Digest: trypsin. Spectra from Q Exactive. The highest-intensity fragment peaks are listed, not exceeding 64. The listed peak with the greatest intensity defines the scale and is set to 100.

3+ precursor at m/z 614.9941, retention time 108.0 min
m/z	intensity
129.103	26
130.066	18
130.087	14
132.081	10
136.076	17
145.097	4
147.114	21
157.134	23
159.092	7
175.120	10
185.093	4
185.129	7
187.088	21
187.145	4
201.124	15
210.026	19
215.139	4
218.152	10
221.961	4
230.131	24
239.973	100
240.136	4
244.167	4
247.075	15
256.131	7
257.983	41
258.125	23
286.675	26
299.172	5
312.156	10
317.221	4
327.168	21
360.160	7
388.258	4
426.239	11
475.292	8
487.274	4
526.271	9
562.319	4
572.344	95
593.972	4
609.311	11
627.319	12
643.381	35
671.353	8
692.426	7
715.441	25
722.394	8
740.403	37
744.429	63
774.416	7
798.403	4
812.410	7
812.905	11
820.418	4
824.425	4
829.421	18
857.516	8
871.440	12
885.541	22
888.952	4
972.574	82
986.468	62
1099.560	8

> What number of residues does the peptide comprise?
Residue count: 17.

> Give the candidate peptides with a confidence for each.
KAYYTLMDITAPSAAVK, high, 98%

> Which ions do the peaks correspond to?
572.344 y_6, 744.429 y_8, 986.468 b_8, 740.403 b_6, 643.381 y_7, 286.675 y_6^2, 129.103 y_1-H2O, 327.168 int. APSA, 147.114 y_1, 136.076 imm Y, 247.075 int. MD, 130.087 y_1-NH3, 627.319 b_5, 871.440 b_7, 426.239 int. PSAAV, 526.271 b_4, 722.394 b_6-H2O, 475.292 y_5, 857.516 y_9, 1099.560 b_9, 360.160 int. LMD, 256.131 int. APS, 185.093 int. PS, 215.139 int. TL, 388.258 y_4, 187.145 int. TL-CO, 317.221 y_3

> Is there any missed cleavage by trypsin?
Missed after K1; count 1.

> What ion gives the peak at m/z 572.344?
The peak at m/z 572.344 is the ion y_6, which here means the last 6 residues (PSAAVK), charge 1+.

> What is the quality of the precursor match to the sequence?
Calculated m/z: 614.9939; error: +0.4 ppm.